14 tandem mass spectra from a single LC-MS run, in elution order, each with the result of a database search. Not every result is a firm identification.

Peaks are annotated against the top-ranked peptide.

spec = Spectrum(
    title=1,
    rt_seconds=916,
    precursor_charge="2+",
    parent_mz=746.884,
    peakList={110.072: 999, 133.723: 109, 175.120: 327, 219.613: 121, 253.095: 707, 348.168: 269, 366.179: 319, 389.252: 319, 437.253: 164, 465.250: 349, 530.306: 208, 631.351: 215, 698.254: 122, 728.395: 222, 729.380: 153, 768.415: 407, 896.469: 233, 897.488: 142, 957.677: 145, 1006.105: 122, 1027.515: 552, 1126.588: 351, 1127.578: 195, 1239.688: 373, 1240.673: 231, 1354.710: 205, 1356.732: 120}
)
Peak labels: imm(H) 110.072, y1 175.120, b2 253.095, b3-H2O 348.168, b3 366.179, a4 437.253, b4 465.250, y4 530.306, y5 631.351, y6 768.415, y7 896.469, y8 1027.515, y9 1126.588, y11 1354.710
Match: HDLVMQHTLQNR picked at isotope +1
Reliability: near certain
Other contenders: -
Modified residues: none | Measured neutral mass: 1491.753 Da (M+1 peak) | Order not shown by the fragments: L9-N11

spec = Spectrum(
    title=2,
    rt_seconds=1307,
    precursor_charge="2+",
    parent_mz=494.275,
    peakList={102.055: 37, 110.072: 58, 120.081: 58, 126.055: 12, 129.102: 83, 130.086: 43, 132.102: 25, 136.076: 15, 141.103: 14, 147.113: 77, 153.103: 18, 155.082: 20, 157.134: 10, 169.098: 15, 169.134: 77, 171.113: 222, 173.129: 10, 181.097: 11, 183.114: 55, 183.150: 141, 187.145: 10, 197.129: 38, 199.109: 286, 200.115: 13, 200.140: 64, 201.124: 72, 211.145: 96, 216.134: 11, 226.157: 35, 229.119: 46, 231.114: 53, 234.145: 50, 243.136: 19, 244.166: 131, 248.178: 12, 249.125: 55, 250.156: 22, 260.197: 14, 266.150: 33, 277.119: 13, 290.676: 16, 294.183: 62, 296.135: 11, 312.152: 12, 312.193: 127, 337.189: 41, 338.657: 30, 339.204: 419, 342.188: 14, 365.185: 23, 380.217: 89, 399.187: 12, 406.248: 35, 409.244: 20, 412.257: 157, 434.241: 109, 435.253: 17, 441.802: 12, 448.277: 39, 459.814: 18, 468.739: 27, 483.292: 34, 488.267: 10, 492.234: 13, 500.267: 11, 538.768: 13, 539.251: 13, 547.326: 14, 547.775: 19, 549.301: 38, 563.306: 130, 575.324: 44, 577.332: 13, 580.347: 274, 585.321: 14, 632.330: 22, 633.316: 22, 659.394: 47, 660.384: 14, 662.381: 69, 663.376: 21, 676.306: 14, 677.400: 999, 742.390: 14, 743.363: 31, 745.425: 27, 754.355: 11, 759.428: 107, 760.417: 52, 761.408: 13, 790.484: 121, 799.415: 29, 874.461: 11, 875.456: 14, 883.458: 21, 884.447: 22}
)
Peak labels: y1-H2O 129.102, y1-NH3 130.086, y1 147.113, a2 201.124, b2 229.119, y2 260.197, y7^2+ 380.217, y4 448.277, y5 563.306, y6 662.381, y7 759.428, y8 874.461
Match: IDPVN(+0.98)STLK
Reliability: very likely
Other contenders: -
Modified residues: deamidation on N5 | Measured neutral mass: 986.535 Da | Order not shown by the fragments: S6-T7

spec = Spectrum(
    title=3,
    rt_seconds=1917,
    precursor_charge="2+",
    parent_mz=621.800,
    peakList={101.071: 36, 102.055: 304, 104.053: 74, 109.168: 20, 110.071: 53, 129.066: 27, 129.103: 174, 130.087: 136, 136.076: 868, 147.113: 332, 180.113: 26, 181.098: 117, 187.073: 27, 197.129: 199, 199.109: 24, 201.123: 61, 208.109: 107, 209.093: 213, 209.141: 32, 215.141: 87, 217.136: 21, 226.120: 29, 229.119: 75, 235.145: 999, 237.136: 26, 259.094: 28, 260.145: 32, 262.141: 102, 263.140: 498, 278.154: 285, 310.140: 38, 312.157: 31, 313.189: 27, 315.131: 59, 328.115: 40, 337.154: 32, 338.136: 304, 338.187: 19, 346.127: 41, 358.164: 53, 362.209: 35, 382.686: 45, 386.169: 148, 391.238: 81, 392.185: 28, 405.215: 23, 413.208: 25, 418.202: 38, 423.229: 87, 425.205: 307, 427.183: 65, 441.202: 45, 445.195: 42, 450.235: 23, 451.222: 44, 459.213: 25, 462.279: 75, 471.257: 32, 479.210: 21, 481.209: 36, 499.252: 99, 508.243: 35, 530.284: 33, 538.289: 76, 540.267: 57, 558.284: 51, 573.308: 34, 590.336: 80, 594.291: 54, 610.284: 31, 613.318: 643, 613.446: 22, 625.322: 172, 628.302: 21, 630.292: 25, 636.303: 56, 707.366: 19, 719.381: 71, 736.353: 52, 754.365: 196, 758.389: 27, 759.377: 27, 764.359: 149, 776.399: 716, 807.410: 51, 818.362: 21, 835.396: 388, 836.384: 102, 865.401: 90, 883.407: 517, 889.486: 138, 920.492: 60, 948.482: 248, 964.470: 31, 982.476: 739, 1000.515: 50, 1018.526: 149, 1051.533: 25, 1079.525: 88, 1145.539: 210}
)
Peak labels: imm(M) 104.053, y1-H2O 129.103, y1-NH3 130.087, imm(Y) 136.076, y1 147.113, y2 262.141, y7^2+ 418.202, y9^2+ 540.267, y7 835.396, y8 948.482, y9 1079.525
Match: YMINLNMTN(+0.98)K
Reliability: toss-up
Other contenders: YMIN(+0.98)LNMTNK (long shot)
The doubt is over which residue is modified.
Measured neutral mass: 1241.585 Da

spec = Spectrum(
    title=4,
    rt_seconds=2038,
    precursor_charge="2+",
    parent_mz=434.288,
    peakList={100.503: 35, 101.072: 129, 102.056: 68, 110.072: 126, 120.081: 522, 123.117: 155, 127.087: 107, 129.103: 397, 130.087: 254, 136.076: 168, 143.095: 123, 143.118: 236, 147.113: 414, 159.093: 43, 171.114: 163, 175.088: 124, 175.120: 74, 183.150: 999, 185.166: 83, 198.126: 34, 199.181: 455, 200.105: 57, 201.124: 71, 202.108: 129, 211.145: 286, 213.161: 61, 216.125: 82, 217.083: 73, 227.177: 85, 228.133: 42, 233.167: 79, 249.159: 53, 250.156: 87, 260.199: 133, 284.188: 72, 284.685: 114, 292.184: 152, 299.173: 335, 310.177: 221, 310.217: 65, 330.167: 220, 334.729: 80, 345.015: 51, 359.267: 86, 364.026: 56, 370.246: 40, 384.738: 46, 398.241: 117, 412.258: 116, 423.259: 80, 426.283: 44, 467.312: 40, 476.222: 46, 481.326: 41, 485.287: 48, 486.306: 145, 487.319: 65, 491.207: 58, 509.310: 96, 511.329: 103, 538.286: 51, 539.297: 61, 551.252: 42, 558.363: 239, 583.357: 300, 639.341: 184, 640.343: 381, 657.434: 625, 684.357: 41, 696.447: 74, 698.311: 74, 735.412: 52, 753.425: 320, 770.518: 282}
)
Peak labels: imm(Q) 101.072, y1-H2O 129.103, y1-NH3 130.087, y1 147.113, a2 183.150, b2 211.145, y2 260.199, internal-VAQ 299.173, b3 310.217, y3 359.267, internal-VAQV 398.241, internal-IVAQ 412.258, b5 509.310, y5 558.363, y6 657.434, y7 770.518
Match: PIVAQVLK
Reliability: near certain
Other contenders: -
Modified residues: none | Measured neutral mass: 866.561 Da | Order not shown by the fragments: A4-Q5

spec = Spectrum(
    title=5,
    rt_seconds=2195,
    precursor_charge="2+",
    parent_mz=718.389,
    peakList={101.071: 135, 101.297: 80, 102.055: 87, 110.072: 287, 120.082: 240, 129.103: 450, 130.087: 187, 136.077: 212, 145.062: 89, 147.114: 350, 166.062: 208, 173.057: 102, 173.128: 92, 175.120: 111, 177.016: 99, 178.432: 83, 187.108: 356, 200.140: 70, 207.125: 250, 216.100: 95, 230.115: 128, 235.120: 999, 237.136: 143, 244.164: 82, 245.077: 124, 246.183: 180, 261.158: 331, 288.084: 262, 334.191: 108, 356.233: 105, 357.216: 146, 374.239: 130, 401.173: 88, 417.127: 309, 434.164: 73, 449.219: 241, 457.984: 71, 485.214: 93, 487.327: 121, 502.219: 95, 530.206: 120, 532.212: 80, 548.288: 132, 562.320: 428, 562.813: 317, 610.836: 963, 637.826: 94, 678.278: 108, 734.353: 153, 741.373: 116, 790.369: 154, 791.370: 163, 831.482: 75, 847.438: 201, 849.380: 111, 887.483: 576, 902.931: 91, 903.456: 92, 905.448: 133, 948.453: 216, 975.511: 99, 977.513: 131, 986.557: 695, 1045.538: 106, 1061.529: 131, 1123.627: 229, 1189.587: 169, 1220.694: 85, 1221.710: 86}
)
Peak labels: imm(Q) 101.071, imm(E) 102.055, imm(H) 110.072, y1-H2O 129.103, y1-NH3 130.087, internal-GD-CO 145.062, y1 147.114, internal-GD 173.057, a2 187.108, internal-PH-CO 207.125, internal-PH 235.120, internal-HV 237.136, internal-DE 245.077, y2 246.183, internal-VPH 334.191, y3-H2O 356.233, y3-NH3 357.216, y3 374.239, internal-VGDE 401.173, b4 449.219, y4 487.327, b5 548.288, y10^2+ 562.320, y11^2+ 610.836, b8 849.380, y8 887.483, b9 948.453, y9 986.557, b10 1061.529, y10 1123.627, b11 1189.587, y11 1220.694
Match: DVPHVGDEVIQVK picked at isotope +1
Reliability: near certain
Other contenders: -
Modified residues: none | Measured neutral mass: 1434.763 Da (M+1 peak) | Order not shown by the fragments: D1-V2, G6-E8

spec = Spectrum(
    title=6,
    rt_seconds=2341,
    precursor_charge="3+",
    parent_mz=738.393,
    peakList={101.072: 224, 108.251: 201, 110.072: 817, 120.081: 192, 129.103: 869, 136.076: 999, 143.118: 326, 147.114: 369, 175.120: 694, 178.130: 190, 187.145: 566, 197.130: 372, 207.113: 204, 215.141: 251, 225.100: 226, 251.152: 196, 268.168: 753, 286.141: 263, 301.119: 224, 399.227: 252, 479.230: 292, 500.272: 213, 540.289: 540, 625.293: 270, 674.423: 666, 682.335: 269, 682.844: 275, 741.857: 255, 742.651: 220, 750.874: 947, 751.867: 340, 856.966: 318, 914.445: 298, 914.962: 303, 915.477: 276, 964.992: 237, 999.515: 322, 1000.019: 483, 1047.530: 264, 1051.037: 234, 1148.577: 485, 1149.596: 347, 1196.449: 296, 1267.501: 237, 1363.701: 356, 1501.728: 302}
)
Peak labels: imm(Q) 101.072, imm(H) 110.072, y1 175.120, a2 187.145, b2-H2O 197.130, b2 215.141, internal-HS 225.100, internal-HL 251.152, b3-H2O 268.168, internal-AVD 286.141, internal-AVDL 399.227, b5 500.272, y4 540.289, y12^2+ 682.335, y13-H2O^2+ 741.857, y13^2+ 750.874, y16^2+ 914.445, y18^2+ 999.515, y18^2+ isotope 1000.019, y9 1047.530, y10 1148.577
Match: LTAVDLVHSQTGAEHLHIDR picked at isotope +1
Reliability: very likely
Other contenders: -
Modified residues: none | Measured neutral mass: 2212.157 Da (M+1 peak) | Order not shown by the fragments: L1-T2, A3-V4, L6-V7, S9-Q10, G12-L16, H17-D19

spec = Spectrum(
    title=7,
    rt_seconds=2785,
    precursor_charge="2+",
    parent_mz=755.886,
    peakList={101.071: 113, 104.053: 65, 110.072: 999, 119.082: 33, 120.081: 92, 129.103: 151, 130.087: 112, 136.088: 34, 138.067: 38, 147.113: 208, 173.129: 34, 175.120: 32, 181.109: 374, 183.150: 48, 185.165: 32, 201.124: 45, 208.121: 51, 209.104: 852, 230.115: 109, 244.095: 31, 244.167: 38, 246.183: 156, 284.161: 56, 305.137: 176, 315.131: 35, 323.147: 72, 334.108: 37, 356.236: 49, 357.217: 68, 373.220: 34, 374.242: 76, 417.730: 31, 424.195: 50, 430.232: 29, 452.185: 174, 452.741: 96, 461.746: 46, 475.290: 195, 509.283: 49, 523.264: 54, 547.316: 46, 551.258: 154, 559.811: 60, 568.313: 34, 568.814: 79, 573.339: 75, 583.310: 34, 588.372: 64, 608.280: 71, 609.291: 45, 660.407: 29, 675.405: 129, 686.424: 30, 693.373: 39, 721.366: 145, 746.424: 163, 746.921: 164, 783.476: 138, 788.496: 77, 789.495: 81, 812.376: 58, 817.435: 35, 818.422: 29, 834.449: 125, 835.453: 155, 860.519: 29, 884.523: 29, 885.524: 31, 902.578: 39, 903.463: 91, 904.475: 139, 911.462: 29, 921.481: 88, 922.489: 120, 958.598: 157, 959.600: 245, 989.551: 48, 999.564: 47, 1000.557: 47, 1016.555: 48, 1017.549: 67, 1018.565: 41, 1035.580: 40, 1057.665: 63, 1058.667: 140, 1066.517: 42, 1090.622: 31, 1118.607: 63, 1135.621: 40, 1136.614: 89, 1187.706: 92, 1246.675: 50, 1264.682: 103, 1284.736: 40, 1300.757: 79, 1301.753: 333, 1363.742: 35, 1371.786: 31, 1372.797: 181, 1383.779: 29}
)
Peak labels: imm(M) 104.053, y1 175.120, y5 547.316, y6 660.407, y8 860.519, y9 989.551, y10 1090.622, y12-H2O 1246.675, y12 1264.682
Match: MNSSTESIIGTTLR picked at isotope +1
Reliability: toss-up
Other contenders: MN(+0.98)SSTESIIGTTLR (long shot)
Either deamidation, or the instrument picked a heavier isotope.
Measured neutral mass: 1509.757 Da (M+1 peak)

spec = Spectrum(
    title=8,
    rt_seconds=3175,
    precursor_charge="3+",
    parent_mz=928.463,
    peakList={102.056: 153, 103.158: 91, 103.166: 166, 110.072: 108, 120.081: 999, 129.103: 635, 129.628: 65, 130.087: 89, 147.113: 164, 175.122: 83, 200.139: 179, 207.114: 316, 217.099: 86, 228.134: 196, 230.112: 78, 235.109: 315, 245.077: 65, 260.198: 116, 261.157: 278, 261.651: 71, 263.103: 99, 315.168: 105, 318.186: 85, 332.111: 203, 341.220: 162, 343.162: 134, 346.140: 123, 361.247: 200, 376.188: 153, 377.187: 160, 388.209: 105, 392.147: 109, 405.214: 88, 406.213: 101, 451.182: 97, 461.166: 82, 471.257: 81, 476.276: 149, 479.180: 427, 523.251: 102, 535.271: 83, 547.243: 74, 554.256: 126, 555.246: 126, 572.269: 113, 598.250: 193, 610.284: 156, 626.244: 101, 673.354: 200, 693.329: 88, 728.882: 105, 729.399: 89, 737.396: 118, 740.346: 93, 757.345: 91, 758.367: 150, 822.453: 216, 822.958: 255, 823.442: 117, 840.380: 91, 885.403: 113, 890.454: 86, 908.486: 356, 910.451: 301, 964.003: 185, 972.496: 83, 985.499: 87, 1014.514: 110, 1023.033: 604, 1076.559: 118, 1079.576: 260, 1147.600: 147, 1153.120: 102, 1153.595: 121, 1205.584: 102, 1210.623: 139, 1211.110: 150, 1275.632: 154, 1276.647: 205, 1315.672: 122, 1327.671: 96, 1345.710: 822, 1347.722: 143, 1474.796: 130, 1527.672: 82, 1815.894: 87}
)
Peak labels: imm(E) 102.056, imm(F) 120.081, y1-H2O 129.103, y1-NH3 130.087, y1 147.113, a2 207.114, b2-H2O 217.099, b2 235.109, internal-ED 245.077, y2 260.198, internal-DF 263.103, internal-SED 332.111, internal-GN(+0.98)GL 343.162, b3-H2O 346.140, y3 361.247, internal-DFI 376.188, internal-EDF 392.147, a4 451.182, b4-H2O 461.166, y8-H2O^2+ 471.257, y4 476.276, b4 479.180, a5 598.250, b5 626.244, y12^2+ 673.354, y13-NH3^2+ 728.882, y13^2+ 737.396, y15^2+ 822.453, y15^2+ isotope 822.958, b7 840.380, y17^2+ 908.486, y18-NH3^2+ 964.003, y19-NH3^2+ 1014.514, y19^2+ 1023.033, y20^2+ 1079.576, y10 1147.600, y21^2+ 1153.120, y22^2+ 1210.623, y12 1345.710
Match: FSEDFITQGN(+0.98)GLKPTTSQNQLDTIK
Reliability: very likely
Other contenders: -
Modified residues: deamidation on N10 | Measured neutral mass: 2782.367 Da | Order not shown by the fragments: F1-S2, G9-N10, G11-L12, P14-T15, T16-L21

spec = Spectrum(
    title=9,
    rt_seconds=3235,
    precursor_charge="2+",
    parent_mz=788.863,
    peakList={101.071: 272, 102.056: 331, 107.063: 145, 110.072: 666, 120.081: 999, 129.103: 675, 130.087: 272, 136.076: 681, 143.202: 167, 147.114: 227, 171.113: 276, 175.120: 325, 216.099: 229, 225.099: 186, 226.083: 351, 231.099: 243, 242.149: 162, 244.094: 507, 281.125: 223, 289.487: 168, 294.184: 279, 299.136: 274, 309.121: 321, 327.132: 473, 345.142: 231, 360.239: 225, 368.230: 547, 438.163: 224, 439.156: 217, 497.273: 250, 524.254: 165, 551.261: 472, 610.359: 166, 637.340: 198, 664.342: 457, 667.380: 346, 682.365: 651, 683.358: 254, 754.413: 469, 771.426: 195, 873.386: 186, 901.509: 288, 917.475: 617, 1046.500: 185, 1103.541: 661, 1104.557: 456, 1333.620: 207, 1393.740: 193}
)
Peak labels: a1 102.056, imm(H) 110.072, imm(Y) 136.076, internal-GI 171.113, a2 216.099, b2-H2O 226.083, internal-TE 231.099, b2 244.094, b3-H2O 327.132, b3 345.142, y3 368.230, y4 497.273, y5 610.359, y6 667.380, y7 754.413, y8 917.475, y10 1103.541, y12 1333.620
Match: ENTEGEYSGIEHIV
Reliability: near certain
Other contenders: -
Modified residues: none | Measured neutral mass: 1575.711 Da | Order not shown by the fragments: E1-N2, G5-E6, H12-V14

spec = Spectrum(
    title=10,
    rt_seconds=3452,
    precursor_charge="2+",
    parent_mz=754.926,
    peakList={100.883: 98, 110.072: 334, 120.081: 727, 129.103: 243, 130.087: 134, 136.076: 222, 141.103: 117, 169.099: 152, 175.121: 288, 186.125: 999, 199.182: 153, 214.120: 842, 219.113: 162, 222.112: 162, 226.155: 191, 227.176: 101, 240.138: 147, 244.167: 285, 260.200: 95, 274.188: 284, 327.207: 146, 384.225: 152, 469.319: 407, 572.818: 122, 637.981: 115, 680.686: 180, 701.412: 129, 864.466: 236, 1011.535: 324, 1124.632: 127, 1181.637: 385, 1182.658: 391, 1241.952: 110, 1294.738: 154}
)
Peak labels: imm(F) 120.081, y1-H2O 129.103, y1-NH3 130.087, imm(Y) 136.076, a2 186.125, b2 214.120, y2-H2O 226.155, y2 244.167, b3 327.207, b4 384.225, y4 469.319, y6 701.412, y7 864.466, y8 1011.535, y9 1124.632, y10 1181.637, y11 1294.738
Match: NVIGIFYTMPKPK picked at isotope +1
Reliability: near certain
Other contenders: -
Modified residues: none | Measured neutral mass: 1507.837 Da (M+1 peak) | Order not shown by the fragments: N1-V2, T8-M9, P10-K11, P12-K13

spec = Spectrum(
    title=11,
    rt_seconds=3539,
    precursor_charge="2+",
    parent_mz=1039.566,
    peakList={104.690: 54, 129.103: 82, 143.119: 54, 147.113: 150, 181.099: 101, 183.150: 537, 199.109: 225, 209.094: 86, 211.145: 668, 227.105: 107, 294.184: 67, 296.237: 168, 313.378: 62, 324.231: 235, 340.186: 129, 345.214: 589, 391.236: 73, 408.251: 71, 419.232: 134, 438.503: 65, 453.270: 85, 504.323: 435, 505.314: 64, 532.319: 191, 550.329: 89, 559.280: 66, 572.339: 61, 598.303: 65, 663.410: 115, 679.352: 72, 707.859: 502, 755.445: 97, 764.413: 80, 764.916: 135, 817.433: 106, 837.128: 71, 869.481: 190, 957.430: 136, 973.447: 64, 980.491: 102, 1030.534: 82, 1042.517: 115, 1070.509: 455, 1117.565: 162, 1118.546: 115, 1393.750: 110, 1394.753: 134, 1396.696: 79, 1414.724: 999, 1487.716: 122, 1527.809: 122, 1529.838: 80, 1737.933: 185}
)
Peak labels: y1-H2O 129.103, y1 147.113, internal-PI-CO 183.150, a2 199.109, b2-H2O 209.094, internal-PI 211.145, b2 227.105, internal-IPI 324.231, b3 340.186, y3 345.214, b4-H2O 419.232, b5-H2O 532.319, b5 550.329, y10^2+ 559.280, y6 572.339, internal-PTVHY 598.303, b6 663.410, b12-NH3^2+ 679.352, y13^2+ 707.859, y14^2+ 764.413, y14^2+ isotope 764.916, y8 817.433, y16^2+ 869.481, y9 980.491, precursor-NH3^2+ 1030.534, y10 1117.565, y13-H2O 1396.696, y13 1414.724, y14 1527.809, y16 1737.933
Match: EPIPIIPTVHYNMGGIPTK picked at isotope +1
Reliability: near certain
Other contenders: -
Modified residues: none | Measured neutral mass: 2077.117 Da (M+1 peak) | Order not shown by the fragments: E1-P2, P4-I5, P7-V9, N12-M13, G14-I16, P17-T18

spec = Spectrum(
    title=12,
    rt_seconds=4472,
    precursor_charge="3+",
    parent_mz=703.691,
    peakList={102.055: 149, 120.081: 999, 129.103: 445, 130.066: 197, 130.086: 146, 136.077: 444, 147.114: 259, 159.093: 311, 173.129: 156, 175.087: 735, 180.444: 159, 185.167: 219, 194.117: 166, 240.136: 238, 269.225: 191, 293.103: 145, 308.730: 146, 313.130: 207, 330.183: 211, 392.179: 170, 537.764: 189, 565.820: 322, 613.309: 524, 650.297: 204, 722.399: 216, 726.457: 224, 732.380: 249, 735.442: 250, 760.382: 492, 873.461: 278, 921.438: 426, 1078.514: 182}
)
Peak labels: imm(E) 102.055, imm(F) 120.081, y1-H2O 129.103, y2-NH3^2+ 130.066, y1-NH3 130.086, y1 147.114, b9^2+ 537.764, b5 613.309, a6 732.380, b6 760.382, b7 873.461, y8 921.438
Match: RDLNNFLNSLGLTMNEEK picked at isotope +1
Reliability: very likely
Other contenders: -
Modified residues: none | Measured neutral mass: 2108.051 Da (M+1 peak) | Order not shown by the fragments: R1-N5, N8-S9, G11-E17

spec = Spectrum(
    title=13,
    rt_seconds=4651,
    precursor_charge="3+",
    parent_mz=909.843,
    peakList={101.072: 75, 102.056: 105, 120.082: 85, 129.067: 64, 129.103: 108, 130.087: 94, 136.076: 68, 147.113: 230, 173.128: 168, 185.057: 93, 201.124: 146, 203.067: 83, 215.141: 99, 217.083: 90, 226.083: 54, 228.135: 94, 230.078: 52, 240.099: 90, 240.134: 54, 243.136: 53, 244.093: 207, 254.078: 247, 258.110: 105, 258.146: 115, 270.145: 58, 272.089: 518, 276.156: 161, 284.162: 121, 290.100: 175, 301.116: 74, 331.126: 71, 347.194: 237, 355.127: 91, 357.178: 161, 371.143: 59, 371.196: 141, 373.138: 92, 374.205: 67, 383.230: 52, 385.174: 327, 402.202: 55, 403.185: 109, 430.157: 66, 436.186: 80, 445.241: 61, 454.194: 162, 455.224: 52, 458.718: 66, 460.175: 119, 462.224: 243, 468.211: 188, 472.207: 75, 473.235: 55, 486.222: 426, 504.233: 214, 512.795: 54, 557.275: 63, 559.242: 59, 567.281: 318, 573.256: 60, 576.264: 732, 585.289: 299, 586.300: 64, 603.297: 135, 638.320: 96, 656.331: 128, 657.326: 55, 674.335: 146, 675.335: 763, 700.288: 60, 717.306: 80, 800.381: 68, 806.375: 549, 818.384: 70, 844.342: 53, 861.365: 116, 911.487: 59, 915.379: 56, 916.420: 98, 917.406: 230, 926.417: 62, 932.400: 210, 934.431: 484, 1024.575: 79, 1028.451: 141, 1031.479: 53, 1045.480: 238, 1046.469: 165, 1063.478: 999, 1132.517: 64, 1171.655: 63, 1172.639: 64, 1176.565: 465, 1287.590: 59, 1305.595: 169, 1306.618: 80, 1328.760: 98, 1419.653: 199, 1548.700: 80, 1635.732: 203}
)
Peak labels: imm(E) 102.056, imm(F) 120.082, a2 173.128, b2 201.124, b9^2+ 512.795, y5-NH3 674.335, y5-NH3 isotope 675.335, b8 911.487, b9 1024.575, b10 1171.655, y11 1328.760
Match: SLRPETNILFLNPSLNLLEHLHR picked at isotope +1
Reliability: long shot
Other contenders: VSKIDSHVVLSFSGLNADSRILIEK (long shot); SLRPETNILFLN(+0.98)PSLNLLEHLHR (long shot)
Measured neutral mass: 2726.507 Da (M+1 peak)

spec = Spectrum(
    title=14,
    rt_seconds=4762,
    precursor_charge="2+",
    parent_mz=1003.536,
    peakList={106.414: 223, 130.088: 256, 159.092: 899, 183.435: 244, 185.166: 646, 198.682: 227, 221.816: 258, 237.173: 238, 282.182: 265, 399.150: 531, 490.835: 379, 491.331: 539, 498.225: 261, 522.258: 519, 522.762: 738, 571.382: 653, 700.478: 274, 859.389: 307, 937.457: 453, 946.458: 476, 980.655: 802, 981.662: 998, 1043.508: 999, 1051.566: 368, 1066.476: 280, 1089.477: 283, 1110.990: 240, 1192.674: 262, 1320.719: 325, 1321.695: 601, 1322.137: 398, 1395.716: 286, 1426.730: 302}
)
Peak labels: y1-NH3 130.088, b9^2+ 522.258, b9^2+ isotope 522.762, b9 1043.508, y10 1192.674, y11 1321.695
Match: EEPLSKEETEAFKVQLK picked at isotope +1
Reliability: toss-up
Other contenders: -
Measured neutral mass: 2005.057 Da (M+1 peak)

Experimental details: The sample was prepared from Saccharomyces cerevisiae. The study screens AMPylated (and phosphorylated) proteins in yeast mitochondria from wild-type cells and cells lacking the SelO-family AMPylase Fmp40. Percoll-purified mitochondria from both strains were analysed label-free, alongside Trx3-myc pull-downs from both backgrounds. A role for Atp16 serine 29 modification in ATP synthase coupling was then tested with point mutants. Digestion protease: trypsin. How were the ions fragmented? By HCD.